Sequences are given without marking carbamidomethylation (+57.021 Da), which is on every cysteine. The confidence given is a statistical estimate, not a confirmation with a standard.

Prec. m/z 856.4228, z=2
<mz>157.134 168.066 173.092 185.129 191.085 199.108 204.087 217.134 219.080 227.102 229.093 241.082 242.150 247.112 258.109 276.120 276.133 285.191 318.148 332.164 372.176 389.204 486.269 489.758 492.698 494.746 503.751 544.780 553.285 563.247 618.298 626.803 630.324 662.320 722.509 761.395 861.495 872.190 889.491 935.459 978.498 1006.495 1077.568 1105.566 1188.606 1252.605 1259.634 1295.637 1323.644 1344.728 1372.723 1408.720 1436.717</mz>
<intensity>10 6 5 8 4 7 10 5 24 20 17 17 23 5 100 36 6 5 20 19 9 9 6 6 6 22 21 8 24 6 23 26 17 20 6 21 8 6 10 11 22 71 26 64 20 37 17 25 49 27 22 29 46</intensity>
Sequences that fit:
1) TDLRFQSSAVM[Oxidation]ALQE (99%)
PTMs: oxidation on M11 | Chemical formula: C72H118N20O26S | Monoisotopic mass: 1710.8247 Da | Precursor error: +3.7 ppm | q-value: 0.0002 | Neutral mass: 1710.831 Da
Fragment matches: 276.120 y2, 389.204 y3, 486.269 b4, 761.395 b6, 935.459 b8, 1006.495 b9, 503.751 b9 2+, 1105.566 b10, 553.285 b10 2+, 1252.605 b11, 626.803 b11 2+, 1323.644 b12, 662.320 b12 2+, 1436.717 b13, 258.109 y2-H2O, 372.176 y3-NH3, 494.746 b9-H2O 2+, 544.780 b10-NH3 2+, 1188.606 b11-CH4SO, 618.298 b11-NH3 2+, 1259.634 b12-CH4SO, 1372.723 b13-CH4SO, 978.498 a9, 1077.568 a10, 1295.637 a12, 1408.720 a13, 157.134 int(AL-CO), 185.129 int(AL), 191.085 int(M[Oxidation]A-CO), 219.080 int(M[Oxidation]A), 242.150 int(LQ), 247.112 int(VM[Oxidation]), 276.133 int(FQ), 318.148 int(AVM[Oxidation]), 332.164 int(M[Oxidation]AL)

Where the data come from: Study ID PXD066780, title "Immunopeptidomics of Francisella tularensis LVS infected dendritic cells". Measurement was carried out with no protease digestion. Acquired on Q Exactive.